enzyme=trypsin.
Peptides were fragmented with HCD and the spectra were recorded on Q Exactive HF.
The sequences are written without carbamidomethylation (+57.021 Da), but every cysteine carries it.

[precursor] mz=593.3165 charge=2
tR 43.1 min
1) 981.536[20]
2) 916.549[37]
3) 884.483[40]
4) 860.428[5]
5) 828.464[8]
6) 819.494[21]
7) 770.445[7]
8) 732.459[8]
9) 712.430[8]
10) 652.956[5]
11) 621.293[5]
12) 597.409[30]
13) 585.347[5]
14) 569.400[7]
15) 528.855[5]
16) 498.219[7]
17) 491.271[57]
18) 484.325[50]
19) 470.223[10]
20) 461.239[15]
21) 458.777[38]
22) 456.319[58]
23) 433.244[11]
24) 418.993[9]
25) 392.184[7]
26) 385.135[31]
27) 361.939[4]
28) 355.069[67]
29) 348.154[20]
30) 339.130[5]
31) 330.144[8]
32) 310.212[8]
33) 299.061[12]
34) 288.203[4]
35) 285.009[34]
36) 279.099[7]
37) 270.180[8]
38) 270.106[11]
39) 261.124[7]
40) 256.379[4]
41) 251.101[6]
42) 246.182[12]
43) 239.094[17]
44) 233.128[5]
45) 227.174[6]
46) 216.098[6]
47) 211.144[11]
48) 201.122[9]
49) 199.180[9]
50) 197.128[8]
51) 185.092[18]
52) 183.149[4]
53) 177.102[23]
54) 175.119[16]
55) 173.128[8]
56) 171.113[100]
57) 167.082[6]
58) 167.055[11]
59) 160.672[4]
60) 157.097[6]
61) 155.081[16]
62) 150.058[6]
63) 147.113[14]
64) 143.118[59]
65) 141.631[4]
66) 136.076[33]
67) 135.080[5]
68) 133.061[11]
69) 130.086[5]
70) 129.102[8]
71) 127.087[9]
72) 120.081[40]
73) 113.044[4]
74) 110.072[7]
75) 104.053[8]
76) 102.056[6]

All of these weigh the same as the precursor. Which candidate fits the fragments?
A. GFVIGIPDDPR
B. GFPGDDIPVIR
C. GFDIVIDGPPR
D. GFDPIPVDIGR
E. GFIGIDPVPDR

GFPGDDIPVIR, option B. Matched b and y ion counts: 3 for A, 8 for B, 3 for C, 3 for D and 3 for E.

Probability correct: 99%
Assignments: y1 at 175.119, y2 at 288.203, y4 at 484.325, y5 at 597.409, y6 at 712.430, y8 at 884.483, y9 at 981.536, y9^2 at 491.271, a2 at 177.102, internal PGD at 270.106, internal IPV at 310.212, internal PGDD at 385.135, internal PGDDI at 498.219, imm F at 120.081